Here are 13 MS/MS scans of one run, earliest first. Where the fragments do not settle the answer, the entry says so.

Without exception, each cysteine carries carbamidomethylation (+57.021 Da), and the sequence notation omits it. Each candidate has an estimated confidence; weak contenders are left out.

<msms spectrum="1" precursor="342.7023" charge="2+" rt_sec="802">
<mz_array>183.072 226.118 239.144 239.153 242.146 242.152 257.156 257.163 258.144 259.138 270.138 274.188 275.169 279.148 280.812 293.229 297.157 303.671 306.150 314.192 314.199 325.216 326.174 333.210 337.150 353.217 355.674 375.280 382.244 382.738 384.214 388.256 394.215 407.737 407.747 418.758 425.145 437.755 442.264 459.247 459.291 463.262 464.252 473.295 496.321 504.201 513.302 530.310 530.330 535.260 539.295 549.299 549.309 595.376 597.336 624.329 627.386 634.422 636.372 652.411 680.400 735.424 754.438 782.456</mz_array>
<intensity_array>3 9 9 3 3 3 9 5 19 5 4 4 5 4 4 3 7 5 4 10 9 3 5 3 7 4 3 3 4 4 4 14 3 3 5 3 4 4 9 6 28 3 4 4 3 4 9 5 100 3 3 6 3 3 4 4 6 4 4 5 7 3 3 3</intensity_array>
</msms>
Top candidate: GPAAIQK
Reliability: favoured, 80%
Runners-up: n/a
Interpreted peaks:
y2: 275.169
y3: 388.256
y4: 459.291
y5: 530.330
y6: 627.386
y6^2: 314.192
b3: 226.118
b4: 297.157
y2-H2O: 257.163
y2-NH3: 258.144
y4-NH3: 442.264
y5-NH3: 513.302
y5-NH3^2: 257.156
b4-H2O: 279.148
int IQ: 242.152
int PAAI: 353.217

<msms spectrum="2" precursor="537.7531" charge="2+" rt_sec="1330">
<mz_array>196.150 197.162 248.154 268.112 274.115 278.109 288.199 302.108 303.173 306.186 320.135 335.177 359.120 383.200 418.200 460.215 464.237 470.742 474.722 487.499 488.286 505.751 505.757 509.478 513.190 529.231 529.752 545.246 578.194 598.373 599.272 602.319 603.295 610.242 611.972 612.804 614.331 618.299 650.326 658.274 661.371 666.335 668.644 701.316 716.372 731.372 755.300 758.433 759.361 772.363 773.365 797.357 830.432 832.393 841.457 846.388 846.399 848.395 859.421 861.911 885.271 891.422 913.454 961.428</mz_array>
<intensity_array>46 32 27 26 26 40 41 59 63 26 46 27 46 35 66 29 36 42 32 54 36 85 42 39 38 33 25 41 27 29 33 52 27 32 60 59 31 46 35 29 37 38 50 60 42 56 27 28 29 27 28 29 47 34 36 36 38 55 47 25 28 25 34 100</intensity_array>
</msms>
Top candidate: LDDENAEIR
Reliability: probable, 90%
Runners-up: n/a
Modifications: none
Precursor mass error: -6.8 ppm
Cleavages seen: 7 of 8
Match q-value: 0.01
Protein's organism: Candidatus Lokiarchaeum
Interpreted peaks:
y2: 288.199
y4: 488.286
y5: 602.319
y6: 731.372
y7: 846.399
y8: 961.428
b6: 658.274

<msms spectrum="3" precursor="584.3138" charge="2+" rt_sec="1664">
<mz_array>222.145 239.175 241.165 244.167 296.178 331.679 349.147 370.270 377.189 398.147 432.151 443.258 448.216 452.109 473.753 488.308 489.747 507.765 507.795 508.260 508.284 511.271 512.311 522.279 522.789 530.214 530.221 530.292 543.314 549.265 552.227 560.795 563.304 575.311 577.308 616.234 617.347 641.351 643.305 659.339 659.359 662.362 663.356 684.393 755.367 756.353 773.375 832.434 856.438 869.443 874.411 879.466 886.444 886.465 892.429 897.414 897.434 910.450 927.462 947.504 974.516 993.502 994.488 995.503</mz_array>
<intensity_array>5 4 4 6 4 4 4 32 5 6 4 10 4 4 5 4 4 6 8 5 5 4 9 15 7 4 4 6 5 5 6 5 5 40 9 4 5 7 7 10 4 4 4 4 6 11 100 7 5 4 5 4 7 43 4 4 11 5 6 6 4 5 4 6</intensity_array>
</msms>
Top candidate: no peptide assigned

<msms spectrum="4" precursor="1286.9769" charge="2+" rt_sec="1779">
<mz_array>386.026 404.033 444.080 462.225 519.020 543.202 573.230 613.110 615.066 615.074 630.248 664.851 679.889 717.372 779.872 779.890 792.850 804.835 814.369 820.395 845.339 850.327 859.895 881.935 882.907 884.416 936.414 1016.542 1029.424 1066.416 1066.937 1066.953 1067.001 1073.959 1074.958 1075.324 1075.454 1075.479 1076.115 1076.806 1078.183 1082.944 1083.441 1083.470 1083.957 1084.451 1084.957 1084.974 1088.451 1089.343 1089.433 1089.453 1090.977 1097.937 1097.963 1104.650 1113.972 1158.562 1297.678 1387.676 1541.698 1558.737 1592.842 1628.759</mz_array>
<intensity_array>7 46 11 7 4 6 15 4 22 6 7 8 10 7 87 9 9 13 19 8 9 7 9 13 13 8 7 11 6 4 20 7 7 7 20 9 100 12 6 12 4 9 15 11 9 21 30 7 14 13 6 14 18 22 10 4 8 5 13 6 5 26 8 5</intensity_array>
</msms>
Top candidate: no peptide assigned

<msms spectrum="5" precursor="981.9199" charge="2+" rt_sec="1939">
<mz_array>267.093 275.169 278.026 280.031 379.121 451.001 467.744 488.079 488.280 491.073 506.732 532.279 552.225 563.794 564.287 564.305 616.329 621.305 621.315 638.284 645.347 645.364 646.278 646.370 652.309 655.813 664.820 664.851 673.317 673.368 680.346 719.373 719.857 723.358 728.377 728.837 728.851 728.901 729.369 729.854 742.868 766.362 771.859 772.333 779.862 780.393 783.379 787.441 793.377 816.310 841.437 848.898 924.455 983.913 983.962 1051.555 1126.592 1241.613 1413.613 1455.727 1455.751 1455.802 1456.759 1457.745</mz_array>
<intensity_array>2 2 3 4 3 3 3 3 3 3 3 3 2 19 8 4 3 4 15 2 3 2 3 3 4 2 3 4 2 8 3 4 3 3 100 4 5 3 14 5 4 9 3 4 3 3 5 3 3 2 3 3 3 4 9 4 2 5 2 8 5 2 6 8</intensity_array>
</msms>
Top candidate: no reliable match

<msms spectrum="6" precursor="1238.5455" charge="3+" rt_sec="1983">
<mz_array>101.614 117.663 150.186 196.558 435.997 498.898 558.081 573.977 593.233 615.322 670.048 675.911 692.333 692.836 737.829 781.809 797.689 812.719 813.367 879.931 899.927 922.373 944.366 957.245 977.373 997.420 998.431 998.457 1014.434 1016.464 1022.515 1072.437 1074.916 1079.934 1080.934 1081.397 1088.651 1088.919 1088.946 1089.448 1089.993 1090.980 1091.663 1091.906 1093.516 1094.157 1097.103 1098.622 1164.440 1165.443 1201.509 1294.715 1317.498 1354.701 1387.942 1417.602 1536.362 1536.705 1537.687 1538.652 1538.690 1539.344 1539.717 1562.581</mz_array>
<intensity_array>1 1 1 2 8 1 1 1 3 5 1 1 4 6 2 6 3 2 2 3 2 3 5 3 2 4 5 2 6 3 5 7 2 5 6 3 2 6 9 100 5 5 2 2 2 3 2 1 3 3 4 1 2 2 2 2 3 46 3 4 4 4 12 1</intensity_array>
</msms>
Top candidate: no reliable match

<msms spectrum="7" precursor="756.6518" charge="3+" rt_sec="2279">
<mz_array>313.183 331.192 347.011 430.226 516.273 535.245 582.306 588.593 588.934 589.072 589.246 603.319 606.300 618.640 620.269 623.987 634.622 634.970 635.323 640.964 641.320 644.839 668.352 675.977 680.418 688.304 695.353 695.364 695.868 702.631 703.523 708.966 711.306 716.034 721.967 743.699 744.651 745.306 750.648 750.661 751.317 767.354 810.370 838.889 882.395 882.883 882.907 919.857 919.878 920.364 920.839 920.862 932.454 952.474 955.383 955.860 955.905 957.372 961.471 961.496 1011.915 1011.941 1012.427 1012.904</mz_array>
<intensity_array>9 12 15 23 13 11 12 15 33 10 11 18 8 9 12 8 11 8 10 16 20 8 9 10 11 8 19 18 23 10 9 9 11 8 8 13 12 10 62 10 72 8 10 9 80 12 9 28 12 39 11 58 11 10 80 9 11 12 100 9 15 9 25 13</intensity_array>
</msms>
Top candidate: unidentified

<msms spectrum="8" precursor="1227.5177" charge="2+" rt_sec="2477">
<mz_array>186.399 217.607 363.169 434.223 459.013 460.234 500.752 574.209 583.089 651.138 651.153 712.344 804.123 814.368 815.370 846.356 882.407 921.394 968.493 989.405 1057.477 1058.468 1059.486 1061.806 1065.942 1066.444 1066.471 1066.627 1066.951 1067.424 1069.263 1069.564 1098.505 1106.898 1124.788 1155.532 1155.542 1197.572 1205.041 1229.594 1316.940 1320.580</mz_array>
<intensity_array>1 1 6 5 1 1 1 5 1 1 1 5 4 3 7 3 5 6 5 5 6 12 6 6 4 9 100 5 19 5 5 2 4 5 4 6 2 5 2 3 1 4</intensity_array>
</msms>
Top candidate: unknown

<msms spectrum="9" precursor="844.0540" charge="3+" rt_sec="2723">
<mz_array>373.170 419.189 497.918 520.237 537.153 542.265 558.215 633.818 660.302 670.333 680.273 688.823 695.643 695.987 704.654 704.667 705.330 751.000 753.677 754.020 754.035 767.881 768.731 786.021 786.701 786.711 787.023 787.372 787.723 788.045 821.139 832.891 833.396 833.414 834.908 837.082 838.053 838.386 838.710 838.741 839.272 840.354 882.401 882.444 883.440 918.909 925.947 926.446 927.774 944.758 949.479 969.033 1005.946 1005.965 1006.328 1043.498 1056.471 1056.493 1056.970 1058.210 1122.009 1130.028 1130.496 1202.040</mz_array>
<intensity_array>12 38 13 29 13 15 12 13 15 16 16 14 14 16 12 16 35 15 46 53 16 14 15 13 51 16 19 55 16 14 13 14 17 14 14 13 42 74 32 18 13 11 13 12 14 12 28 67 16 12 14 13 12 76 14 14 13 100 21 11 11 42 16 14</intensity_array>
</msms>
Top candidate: unidentified

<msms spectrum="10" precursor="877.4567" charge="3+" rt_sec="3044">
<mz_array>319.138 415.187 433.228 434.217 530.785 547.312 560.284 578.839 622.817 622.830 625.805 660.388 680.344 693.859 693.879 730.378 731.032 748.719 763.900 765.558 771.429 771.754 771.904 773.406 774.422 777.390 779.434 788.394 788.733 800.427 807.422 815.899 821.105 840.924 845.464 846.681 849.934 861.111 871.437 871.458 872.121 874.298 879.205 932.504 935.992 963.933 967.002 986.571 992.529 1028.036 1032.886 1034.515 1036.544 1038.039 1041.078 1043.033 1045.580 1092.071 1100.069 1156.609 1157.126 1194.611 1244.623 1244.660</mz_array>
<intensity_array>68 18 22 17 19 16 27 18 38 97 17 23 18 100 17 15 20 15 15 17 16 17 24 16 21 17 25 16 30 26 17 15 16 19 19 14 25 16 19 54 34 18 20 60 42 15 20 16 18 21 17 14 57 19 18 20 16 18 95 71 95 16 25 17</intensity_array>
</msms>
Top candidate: not identified

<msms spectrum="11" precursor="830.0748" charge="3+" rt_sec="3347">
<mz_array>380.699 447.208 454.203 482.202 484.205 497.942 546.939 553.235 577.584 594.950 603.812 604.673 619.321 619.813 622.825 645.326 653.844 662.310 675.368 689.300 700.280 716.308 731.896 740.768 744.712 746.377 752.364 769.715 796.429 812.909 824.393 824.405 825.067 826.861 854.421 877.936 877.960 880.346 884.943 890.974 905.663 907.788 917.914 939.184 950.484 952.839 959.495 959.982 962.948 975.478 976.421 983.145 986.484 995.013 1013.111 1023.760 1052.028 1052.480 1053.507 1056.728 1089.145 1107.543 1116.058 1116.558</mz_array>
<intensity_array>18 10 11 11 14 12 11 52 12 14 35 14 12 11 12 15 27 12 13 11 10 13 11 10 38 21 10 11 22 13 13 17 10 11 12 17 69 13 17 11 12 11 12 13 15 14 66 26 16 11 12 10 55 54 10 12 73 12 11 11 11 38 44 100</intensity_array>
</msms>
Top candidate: no peptide assigned

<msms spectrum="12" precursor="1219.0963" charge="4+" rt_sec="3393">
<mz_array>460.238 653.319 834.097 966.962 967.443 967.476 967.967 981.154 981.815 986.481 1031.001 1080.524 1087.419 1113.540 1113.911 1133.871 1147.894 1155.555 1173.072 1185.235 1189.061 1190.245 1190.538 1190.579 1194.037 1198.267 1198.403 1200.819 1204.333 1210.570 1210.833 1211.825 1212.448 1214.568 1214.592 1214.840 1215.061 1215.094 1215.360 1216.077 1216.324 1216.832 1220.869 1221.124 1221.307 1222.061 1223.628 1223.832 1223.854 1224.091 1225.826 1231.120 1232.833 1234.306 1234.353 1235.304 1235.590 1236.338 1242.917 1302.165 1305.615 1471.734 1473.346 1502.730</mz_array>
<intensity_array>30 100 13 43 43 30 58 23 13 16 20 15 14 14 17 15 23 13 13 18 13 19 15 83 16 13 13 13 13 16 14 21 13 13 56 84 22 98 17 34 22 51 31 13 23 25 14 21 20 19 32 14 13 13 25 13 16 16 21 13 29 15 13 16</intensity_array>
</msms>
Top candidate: no reliable match

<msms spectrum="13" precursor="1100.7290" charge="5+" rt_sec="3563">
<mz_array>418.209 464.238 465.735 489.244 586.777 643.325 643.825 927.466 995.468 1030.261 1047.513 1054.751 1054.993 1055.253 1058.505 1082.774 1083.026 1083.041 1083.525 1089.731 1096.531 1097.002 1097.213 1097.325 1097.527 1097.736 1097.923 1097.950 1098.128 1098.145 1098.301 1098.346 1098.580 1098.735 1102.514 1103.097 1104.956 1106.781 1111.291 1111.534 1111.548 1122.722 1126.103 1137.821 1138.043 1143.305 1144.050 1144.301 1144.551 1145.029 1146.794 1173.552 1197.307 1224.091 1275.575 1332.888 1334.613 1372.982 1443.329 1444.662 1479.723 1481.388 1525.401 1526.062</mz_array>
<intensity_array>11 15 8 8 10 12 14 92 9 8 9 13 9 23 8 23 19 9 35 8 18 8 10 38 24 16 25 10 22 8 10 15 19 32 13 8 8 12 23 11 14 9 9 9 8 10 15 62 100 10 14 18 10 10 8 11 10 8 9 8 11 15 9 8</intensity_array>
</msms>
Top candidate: unidentified

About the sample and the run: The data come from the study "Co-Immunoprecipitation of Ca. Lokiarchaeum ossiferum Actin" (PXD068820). Sample organism: Candidatus Lokiarchaeum ossiferum. The study asks which proteins interact with the archaeal actin homologue (Lokiactin) in the Asgard archaeon Candidatus Lokiarchaeum ossiferum, as part of work on actin-dependent protrusion dynamics and crawling motility. Formaldehyde-crosslinked enrichment cultures were lysed, and Lokiactin complexes were immunoprecipitated with an anti-Lokiactin antibody, with IgG beads as the negative control, in replicate pull-downs. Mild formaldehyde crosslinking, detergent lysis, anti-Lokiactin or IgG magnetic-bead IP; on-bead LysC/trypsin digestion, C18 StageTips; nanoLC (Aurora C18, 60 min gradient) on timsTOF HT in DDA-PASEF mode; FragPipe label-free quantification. The sample: material: formaldehyde-crosslinked cell lysate; treatment: anti-Lokiactin antibody pull-down; extract: immunoprecipitation, on-bead digest. The protease used was trypsin. Instrument | timsTOF HT.